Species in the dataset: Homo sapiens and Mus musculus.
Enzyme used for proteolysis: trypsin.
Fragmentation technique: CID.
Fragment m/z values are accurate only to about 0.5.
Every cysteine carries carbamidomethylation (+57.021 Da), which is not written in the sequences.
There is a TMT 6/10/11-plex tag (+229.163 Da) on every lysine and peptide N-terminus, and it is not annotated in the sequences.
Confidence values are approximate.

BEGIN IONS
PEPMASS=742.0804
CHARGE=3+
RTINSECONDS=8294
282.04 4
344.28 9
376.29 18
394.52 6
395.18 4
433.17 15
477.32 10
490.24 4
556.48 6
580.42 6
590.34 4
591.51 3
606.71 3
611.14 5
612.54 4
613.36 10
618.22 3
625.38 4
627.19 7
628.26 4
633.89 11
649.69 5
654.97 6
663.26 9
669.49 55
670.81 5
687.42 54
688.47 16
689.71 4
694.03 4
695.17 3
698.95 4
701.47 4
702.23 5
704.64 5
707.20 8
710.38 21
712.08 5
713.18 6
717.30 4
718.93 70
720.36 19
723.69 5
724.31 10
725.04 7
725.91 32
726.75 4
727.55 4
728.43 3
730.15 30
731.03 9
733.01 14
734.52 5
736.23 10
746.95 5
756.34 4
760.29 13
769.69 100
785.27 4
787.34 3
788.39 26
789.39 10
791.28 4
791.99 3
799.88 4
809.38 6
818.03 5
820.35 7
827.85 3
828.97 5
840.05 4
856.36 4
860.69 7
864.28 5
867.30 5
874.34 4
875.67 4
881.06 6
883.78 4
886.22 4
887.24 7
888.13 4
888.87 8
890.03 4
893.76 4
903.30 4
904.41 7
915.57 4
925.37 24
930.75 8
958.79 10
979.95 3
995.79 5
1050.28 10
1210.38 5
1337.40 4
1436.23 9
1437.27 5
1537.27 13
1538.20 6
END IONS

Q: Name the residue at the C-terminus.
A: It is lysine (K).

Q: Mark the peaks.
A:
| m/z | ion |
|---|---|
| 344.28 | y(4)(2+) |
| 376.29 | y(1) |
| 477.32 | y(2) |
| 590.34 | y(3) |
| 633.89 | b(9)(2+) |
| 669.49 | b(10)(2+) |
| 687.42 | y(4) |
| 688.47 | y(4) M+1 |
| 718.93 | b(11)(2+) |
| 736.23 | p-H2O(3+) |
| 760.29 | b(12)-H2O(2+) |
| 769.69 | b(12)(2+) |
| 788.39 | y(5) or y(13)(2+) |
| 818.03 | b(13)(2+) |
| 820.35 | b(5) |
| 958.79 | y(7) |

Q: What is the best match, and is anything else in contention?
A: EQYGLGPYEAVTPLTK
Conf.: confident

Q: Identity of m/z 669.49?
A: m/z 669.49 is assigned as b(10)(2+), that is, the first 10 residues (EQYGLGPYEA), charge 2+.

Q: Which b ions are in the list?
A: b5, b9, b10, b11, b12 and b13.